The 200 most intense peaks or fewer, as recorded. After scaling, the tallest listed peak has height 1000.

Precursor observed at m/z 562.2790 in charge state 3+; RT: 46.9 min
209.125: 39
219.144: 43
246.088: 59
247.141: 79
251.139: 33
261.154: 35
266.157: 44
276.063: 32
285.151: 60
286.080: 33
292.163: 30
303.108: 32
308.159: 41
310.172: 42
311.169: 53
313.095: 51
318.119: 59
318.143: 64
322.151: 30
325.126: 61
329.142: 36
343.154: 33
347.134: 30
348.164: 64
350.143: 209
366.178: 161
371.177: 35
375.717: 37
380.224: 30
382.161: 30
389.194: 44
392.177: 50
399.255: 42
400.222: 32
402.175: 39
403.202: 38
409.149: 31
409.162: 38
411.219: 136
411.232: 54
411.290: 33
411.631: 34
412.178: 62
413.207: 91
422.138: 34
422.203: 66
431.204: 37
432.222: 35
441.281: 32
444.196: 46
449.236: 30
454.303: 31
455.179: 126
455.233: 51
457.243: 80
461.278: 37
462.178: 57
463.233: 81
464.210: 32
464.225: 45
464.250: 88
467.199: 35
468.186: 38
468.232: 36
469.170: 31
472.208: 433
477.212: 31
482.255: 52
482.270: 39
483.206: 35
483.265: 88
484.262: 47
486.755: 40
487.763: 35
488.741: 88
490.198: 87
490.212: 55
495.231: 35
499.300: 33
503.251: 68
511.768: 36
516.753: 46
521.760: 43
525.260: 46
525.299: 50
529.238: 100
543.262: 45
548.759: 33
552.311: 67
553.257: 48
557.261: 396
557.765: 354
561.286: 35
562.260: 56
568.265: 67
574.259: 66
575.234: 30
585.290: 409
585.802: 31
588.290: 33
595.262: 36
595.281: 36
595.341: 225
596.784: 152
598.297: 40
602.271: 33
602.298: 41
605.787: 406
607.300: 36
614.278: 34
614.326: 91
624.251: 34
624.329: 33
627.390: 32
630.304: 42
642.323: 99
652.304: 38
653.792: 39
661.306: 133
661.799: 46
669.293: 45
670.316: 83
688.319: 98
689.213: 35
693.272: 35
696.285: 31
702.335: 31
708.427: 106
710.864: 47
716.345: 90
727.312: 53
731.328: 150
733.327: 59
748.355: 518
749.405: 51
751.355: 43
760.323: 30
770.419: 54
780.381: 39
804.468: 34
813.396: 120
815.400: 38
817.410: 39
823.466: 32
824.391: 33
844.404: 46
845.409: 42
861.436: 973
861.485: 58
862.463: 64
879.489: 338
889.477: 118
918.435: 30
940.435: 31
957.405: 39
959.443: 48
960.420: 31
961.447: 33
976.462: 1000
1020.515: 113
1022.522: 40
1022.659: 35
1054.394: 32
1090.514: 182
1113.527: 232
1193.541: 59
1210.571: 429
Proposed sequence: FVVEPHDLYLHC(cam)R
Assignment confidence: 99%
Modifications: carbamidomethylation on C12 | Chemical formula: C77H113N21O20S | Monoisotopic mass: 1683.8191 Da | Mass error: -2.4 ppm | Intensity explained: 51% | Observed mass: 1683.815 Da | Order taken from the database: F1-V2, H11-R13
Interpreted peaks: y3 472.208 | y4 585.290 | y5 748.355 | y6 861.436 | y7 976.462 | y7^2 488.741 | y8 1113.527 | y8^2 557.261 | y9 1210.571 | y9^2 605.787 | y10^2 670.316 | b2 247.141 | b7 824.391 | y2-NH3 318.119 | y3-NH3 455.179 | y4-NH3 568.265 | y5-NH3 731.328 | y6-NH3 844.404 | y7-NH3 959.443 | y8-NH3^2 548.759 | y9-NH3 1193.541 | y9-H2O^2 596.784 | y10-H2O^2 661.306 | y10-NH3^2 661.799 | b4-H2O 457.243 | b10-H2O^2 598.297 | a2 219.144 | internal PHD 350.143 | internal HDL 366.178 | internal DLY 392.177 | internal HDLY 529.238 | y8^2 13C 557.765 | y6-NH3 13C 845.409
Probably mixed in: NMGNILATYK/2 at m/z 562.79, with b2 246.088 | b3 303.108 | y2 310.172 | y3 411.219 | y5 595.341 | y6 708.427 | b8 815.400 | y8 879.489

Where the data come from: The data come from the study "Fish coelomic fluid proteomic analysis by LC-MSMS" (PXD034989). Protein cleavage by trypsin. The mass spectrometer used for acquisition was timsTOF Pro.